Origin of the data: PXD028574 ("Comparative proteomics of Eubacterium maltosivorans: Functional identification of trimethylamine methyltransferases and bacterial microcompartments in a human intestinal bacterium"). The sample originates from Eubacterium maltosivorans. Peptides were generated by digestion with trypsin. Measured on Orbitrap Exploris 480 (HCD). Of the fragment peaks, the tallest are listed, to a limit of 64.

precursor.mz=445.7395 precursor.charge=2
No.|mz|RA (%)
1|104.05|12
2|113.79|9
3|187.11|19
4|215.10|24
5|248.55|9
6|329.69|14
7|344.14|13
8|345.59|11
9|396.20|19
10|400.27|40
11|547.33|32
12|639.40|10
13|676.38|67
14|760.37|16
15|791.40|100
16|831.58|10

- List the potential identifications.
  VDEFPRK (prob. 98%)

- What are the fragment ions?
  a2 = 187.11, b2 = 215.10, y5-H2O++ = 329.69, b3 = 344.14, y6++ = 396.20, y3 = 400.27, y4 = 547.33, y5 = 676.38, y6 = 791.40

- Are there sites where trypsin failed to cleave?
  1 altogether: after R6.